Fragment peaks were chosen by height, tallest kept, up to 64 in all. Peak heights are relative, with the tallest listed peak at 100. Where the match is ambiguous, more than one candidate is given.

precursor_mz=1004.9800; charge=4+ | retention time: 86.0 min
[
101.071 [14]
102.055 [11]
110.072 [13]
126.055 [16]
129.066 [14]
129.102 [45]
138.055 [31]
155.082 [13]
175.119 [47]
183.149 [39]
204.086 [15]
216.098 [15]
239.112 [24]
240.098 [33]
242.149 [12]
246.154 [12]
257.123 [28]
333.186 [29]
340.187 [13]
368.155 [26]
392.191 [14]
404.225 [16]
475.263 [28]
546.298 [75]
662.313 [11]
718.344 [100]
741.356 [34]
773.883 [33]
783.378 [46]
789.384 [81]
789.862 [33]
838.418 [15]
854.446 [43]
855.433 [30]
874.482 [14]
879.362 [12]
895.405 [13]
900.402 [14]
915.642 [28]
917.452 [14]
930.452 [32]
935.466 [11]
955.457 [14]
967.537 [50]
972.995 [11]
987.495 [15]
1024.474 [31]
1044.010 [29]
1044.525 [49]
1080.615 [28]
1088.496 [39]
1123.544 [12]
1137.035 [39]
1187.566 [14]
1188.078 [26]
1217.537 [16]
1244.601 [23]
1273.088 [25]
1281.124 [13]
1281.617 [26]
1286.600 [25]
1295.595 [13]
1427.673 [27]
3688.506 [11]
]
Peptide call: FREIQQELSSGRN(deam)EGQLNGETNTPIEGNQAGDAAASAR - unlikely; FREIQQELSSGRNEGQLNGETN(deam)TPIEGNQAGDAAASAR - unlikely; FREIQ(deam)QELSSGRNEGQLNGETNTPIEGNQAGDAAASAR - unlikely; FREIQQELSSGRNEGQLNGETNTPIEGNQAGDAAASAR with an M+1 precursor - unlikely
Precursor neutral mass: 4015.891 Da
Interpreted peaks, assuming the first:
718.34: y8
789.38: y9
546.30: b4
1044.53: b18²⁺
175.12: y1
1088.50: y12
773.88: b13²⁺
333.19: y3
475.26: y5
257.12: int(QQ)
1427.67: y15
1281.62: b37³⁺
1188.08: b21²⁺
1286.60: b23-H2O²⁺
404.23: y4
1217.54: y13
838.42: b14²⁺
987.50: b17²⁺
216.10: int(TN)
101.07: immonium Q
917.45: y10
129.07: int(AG)
900.40: y10-NH3
1295.60: b23²⁺
340.19: int(PIE)
242.15: int(IQ)
246.15: y2
102.06: immonium E

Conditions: The sample comes from Homo sapiens. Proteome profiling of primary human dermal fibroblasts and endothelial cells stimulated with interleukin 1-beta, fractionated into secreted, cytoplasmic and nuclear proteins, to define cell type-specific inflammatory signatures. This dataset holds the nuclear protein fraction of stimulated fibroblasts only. Recorded for this sample: material: fibroblast cells; treatment: interleukin 1-beta; extract: nuclear protein fraction; method: data-dependent LC-MS/MS, Q Exactive, label-free. Digestion: trypsin. MS/MS fragmentation: HCD.